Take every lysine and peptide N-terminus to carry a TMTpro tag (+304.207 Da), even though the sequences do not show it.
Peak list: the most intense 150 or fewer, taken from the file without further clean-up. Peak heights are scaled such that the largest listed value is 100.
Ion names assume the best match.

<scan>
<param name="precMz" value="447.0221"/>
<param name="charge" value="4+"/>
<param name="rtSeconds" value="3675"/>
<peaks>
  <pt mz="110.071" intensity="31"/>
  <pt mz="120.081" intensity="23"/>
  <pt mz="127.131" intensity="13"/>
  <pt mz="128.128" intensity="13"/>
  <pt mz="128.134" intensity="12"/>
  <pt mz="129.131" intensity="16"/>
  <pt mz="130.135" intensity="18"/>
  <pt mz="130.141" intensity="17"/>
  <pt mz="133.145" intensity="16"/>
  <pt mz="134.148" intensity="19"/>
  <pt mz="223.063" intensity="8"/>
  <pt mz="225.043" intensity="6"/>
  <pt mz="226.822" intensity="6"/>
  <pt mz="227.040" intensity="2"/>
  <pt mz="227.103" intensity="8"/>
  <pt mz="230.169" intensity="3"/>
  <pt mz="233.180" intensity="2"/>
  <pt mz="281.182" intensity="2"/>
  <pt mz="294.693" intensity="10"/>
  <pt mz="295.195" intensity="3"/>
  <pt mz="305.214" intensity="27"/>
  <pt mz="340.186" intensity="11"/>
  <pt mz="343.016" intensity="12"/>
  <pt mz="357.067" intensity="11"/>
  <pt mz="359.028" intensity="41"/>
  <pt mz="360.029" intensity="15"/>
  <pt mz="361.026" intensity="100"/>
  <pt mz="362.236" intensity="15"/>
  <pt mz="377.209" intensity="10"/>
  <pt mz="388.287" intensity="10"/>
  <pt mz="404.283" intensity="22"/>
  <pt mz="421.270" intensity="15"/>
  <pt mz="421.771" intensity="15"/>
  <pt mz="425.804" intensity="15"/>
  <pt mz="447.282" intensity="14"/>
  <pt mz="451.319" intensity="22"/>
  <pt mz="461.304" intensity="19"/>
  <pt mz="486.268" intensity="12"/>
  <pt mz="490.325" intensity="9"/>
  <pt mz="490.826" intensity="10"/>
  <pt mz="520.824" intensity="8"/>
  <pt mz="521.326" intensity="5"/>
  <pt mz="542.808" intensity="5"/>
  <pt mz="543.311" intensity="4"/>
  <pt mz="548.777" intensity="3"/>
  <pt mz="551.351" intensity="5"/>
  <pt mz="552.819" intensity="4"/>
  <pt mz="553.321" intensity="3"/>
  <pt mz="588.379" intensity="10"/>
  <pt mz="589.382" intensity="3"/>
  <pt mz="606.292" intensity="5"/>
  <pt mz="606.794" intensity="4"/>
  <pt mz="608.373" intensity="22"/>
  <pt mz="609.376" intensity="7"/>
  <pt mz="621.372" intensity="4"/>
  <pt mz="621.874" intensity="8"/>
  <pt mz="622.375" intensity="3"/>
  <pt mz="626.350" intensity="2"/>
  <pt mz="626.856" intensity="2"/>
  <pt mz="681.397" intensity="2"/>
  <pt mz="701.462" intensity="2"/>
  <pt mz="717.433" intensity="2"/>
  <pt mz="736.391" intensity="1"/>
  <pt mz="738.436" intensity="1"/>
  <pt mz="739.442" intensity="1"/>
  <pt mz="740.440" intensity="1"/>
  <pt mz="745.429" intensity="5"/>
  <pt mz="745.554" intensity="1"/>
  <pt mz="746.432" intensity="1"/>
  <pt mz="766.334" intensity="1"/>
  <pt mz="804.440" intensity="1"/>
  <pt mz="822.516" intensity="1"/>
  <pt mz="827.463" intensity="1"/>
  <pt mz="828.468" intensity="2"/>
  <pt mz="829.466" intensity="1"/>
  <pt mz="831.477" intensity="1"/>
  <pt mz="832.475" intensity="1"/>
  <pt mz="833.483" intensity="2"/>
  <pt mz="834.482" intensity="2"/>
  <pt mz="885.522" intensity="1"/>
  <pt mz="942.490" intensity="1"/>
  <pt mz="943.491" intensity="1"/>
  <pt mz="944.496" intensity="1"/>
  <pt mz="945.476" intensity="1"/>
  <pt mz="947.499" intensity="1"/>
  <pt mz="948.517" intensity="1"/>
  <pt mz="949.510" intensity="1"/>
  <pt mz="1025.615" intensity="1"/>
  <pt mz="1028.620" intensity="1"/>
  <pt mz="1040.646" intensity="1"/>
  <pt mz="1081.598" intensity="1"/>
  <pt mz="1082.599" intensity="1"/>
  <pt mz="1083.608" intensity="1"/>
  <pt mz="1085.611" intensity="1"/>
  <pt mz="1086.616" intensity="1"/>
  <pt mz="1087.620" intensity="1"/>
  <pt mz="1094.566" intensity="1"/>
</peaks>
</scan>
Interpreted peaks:
* 110.071 = immonium H
* 120.081 = immonium F
* 127.131 = reporter ion
* 128.128 = reporter ion
* 128.134 = reporter ion
* 129.131 = reporter ion
* 130.135 = reporter ion
* 130.141 = reporter ion
* 133.145 = reporter ion
* 134.148 = reporter ion
* 294.693 = y2++
* 295.195 = y2++ isotope
* 305.214 = whole tag
* 340.186 = internal PEL
* 404.283 = b1
* 451.319 = y1
* 486.268 = b6++
* 520.824 = y6++
* 521.326 = y6++ isotope
* 542.808 = b7++
* 543.311 = b7++ isotope
* 551.351 = b2
* 588.379 = y2
* 589.382 = y2 isotope
* 608.373 = b3
* 609.376 = b3 isotope
* 701.462 = y3
* 717.433 = a4
* 745.429 = b4
* 746.432 = b4 isotope
* 1040.646 = y6
First choice: VFGHPELLHK - 99%
Modifications: only the fixed ones | Chemical formula: C72[13C]14H135N17[15N]4O19 | Calculated monoisotopic mass: 1784.0594 Da | Share of listed intensity explained: 46% | Backbone bonds with an ion: 8 of 9 | Protein match: Dephospho-CoA kinase (coaE, Q6MIK8) | Measured neutral mass: 1784.059 Da | Stretches of unproven order: P5-E6

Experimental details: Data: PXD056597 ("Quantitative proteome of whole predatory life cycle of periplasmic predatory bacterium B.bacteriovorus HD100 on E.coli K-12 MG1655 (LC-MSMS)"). Taxonomy: Bdellovibrio bacteriovorus HD100. Cell pellets boiled in SDS/DTT, SP3 cleanup, trypsin digestion, TMTpro 18-plex labelling with pooled reference, high-pH reversed-phase prefractionation into 9 pools, nano-LC C18 DDA on Orbitrap with HCD. Sample details: strain: HD100 and K-12 MG1655; material: cell pellet; genotype: wild type; medium: Ca/HEPES buffer. Enzymatic digestion was performed using trypsin. Instrument | Orbitrap Fusion Lumos.